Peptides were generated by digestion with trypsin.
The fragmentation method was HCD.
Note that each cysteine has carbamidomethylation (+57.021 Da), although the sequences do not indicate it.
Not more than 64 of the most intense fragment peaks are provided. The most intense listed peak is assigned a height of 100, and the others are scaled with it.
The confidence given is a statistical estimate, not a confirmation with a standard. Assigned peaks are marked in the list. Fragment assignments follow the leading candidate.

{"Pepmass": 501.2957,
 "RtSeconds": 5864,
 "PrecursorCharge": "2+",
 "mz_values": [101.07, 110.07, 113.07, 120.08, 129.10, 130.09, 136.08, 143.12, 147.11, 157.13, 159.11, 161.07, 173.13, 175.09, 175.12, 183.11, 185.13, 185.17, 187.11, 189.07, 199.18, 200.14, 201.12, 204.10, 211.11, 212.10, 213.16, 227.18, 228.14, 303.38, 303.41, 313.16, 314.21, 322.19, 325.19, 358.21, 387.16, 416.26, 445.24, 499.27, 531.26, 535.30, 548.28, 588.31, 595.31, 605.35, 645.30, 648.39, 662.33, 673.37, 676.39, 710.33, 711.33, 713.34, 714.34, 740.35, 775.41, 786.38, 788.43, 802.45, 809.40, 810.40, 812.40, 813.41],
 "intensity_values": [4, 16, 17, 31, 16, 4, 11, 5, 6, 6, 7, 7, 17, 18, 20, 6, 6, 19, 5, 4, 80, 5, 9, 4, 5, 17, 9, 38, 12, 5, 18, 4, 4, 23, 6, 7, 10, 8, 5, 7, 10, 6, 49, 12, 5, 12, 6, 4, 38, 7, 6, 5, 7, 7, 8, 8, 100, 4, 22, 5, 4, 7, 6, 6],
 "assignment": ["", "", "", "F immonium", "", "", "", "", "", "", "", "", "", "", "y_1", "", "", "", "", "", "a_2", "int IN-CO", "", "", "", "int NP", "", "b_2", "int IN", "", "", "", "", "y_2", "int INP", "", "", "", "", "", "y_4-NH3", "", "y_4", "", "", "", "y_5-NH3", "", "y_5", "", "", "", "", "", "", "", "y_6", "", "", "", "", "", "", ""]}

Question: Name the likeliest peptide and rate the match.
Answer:
1) LIINPEFR [almost certain]

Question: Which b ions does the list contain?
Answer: b2.

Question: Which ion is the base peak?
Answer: Identity of m/z 775.41: y_6 - the last 6 residues (INPEFR), charge 1+.